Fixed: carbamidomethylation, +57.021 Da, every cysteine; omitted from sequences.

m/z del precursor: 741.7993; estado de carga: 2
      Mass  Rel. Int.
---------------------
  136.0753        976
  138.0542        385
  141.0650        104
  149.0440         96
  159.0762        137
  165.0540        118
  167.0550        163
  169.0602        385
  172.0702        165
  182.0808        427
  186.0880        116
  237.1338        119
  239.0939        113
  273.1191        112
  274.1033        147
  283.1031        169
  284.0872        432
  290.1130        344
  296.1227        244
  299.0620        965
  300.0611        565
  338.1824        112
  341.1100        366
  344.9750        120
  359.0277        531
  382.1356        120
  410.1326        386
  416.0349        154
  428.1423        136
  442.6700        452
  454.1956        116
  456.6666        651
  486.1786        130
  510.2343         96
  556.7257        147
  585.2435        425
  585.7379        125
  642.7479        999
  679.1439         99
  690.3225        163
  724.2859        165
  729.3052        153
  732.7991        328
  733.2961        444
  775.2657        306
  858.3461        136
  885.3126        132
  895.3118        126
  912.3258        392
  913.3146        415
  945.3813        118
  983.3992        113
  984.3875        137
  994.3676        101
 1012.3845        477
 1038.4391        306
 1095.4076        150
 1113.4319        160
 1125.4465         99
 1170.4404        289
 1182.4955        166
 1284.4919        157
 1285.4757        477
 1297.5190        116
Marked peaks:
  642.75 b13-NH3++
  136.08 immonium Y
  456.67 b9-H2O++
  1012.38 b10-NH3
  733.30 precursor-NH3++
  284.09 b3-NH3
  182.08 y1
  585.24 b12-H2O++
  913.31 b9-NH3
  912.33 b9-H2O
  169.06 b2-NH3
  341.11 b4-NH3
  732.80 precursor-H2O++
  1038.44 y9
  775.27 b8-H2O
  1170.44 b12-NH3
  296.12 y2
  283.10 b3-H2O
  1182.50 y11
  690.32 y6
  1113.43 b11-NH3
  1284.49 b13-NH3
  556.73 b11-H2O++
  159.08 int. TG
  428.14 b5-NH3
  486.18 int. SCTH
  585.74 b12-NH3++
  237.13 int. HV
  454.20 y4
  186.09 b2
  1297.52 y12
  273.12 a3
  338.18 int. THV
  141.07 int. TG-H2O
  1125.45 y10
Peptide: QGDGSSCTHVTGNY [very high]
Modifications: only the fixed ones; Elemental formula: C58H87N19O25S; Cleavages seen: 8 of 13; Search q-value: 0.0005; Species: Mus musculus; Specificity: one end was not made by the enzyme

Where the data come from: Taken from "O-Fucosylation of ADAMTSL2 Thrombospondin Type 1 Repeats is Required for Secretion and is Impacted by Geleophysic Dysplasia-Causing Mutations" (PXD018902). The sample is from Mus musculus. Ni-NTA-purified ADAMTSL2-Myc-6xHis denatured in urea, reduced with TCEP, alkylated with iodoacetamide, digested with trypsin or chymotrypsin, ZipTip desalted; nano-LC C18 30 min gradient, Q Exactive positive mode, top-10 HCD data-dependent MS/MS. Sample conditions: strain: HEK293T (expression host); material: purified recombinant ADAMTSL2-Myc-6xHis protein. Proteolytic enzyme: chymotrypsin. Instrument: Q Exactive, HCD.